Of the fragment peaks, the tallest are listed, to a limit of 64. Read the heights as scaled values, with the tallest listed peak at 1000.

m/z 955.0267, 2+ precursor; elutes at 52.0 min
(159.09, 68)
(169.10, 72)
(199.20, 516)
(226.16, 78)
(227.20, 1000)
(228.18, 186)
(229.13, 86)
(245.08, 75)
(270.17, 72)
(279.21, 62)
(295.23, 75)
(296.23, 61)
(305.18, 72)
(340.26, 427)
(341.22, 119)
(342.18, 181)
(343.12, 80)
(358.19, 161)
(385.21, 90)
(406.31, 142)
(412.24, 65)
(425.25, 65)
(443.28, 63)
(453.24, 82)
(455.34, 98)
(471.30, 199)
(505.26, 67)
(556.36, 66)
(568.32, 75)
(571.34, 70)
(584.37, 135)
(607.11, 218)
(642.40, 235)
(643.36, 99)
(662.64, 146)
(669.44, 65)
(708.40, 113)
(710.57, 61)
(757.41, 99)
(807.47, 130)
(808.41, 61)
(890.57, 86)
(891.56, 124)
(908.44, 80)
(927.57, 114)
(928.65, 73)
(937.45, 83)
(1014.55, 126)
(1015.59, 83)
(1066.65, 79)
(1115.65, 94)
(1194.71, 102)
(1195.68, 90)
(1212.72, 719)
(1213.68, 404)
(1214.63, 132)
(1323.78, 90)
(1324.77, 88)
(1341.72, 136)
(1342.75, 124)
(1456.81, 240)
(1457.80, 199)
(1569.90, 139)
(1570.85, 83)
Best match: ILLLDEPTSGLDHVTSAK
Est. probability: 0.99
Modifications: none | Elemental formula: C84H141N21O29 | Mass error: +9.7 ppm | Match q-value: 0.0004 | Source protein: ABC transporter, putative (Tb10.6k15.2900, Q38AJ4) | Neutral mass: 1908.039 Da | Order not fixed by the main ion series: G10-L11, S16-K18
Fragment annotation: a2 199.20; b2 227.20; y3 305.18; b3 340.26; y4 406.31; y9-H2O²⁺ 455.34; y5 505.26; b5 568.32; y12²⁺ 607.11; y6 642.40; y6 13C 643.36; y13-H2O²⁺ 662.64; a6 669.44; y7 757.41; y9 927.57; y9 13C 928.65; y10 1014.55; y10 13C 1015.59; y11 1115.65; y12-H2O 1194.71; y12 1212.72; y12 13C 1213.68; y13-H2O 1323.78; y13-H2O 13C 1324.77; y13 1341.72; y13 13C 1342.75; y14 1456.81; y14 13C 1457.80; y15 1569.90; y15 13C 1570.85

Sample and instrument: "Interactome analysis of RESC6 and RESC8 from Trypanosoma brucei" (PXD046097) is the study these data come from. The material is from Trypanosoma brucei. The study asks how the organizer protein RESC14 shapes protein interactions within the RNA editing substrate binding complex in Trypanosoma brucei mitochondria. RESC6 and RESC8 were TurboID-tagged in a RESC14 RNAi background, biotinylated mitochondrial proteins were pulled down with streptavidin, and the parental 29-13 cells served as the negative control. Sample details: strain: procyclic form 29-13; material: mitochondrial extract; extract: streptavidin pulldown of biotinylated proteins; genotype: parental (no TurboID). Proteolytic enzyme: trypsin. MS instrument: Orbitrap Fusion Lumos | fragmentation: HCD. Fragment masses are of low resolution, good to about 0.5 m/z.